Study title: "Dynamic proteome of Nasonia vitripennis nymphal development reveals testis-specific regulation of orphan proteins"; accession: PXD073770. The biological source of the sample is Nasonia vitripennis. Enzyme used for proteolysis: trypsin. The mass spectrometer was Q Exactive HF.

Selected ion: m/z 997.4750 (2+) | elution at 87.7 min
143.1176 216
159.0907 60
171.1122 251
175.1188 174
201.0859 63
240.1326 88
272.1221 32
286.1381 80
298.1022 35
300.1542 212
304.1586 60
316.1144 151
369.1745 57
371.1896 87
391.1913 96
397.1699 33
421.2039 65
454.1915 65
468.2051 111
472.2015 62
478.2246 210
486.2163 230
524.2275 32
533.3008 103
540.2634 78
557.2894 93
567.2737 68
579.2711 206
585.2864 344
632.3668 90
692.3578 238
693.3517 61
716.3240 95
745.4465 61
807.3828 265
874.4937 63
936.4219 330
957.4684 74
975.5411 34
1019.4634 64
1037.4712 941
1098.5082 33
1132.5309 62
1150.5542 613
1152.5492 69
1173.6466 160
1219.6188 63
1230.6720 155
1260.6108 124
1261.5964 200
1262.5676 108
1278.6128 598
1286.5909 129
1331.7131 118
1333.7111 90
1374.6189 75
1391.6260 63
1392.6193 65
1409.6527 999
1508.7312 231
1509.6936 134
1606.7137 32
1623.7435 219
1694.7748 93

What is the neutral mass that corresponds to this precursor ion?
(m/z − 1.00728) × 2 = 1992.935 Da.

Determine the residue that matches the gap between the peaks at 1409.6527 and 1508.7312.
Measured gap 99.0785 versus residue mass 99.0684: a match to valine (V).

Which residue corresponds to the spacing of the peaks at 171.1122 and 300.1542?
Subtraction gives 129.0420, which matches the residue mass of glutamate (E) (129.0426).

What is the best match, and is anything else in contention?
GLEADVMQLTEDLTSSER (confidence 99%)

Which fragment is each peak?
m/z 143.1176: a2
m/z 171.1122: b2
m/z 175.1188: y1
m/z 201.0859: internal EA
m/z 286.1381: internal ADV
m/z 298.1022: internal EAD-H2O
m/z 300.1542: b3
m/z 304.1586: y2
m/z 316.1144: internal EAD
m/z 371.1896: b4
m/z 391.1913: y3
m/z 468.2051: b5-H2O
m/z 478.2246: y4
m/z 486.2163: b5
m/z 557.2894: a6
m/z 567.2737: b6-H2O
m/z 579.2711: y5
m/z 585.2864: b6
m/z 692.3578: y6
m/z 716.3240: b7
m/z 807.3828: y7
m/z 936.4219: y8
m/z 957.4684: b9
m/z 1019.4634: y9-H2O
m/z 1037.4712: y9
m/z 1132.5309: y10-H2O
m/z 1150.5542: y10
m/z 1260.6108: y11-H2O
m/z 1261.5964: y11-NH3
m/z 1278.6128: y11
m/z 1391.6260: y12-H2O
m/z 1392.6193: y12-NH3
m/z 1409.6527: y12
m/z 1508.7312: y13
m/z 1606.7137: y14-NH3
m/z 1623.7435: y14
m/z 1694.7748: y15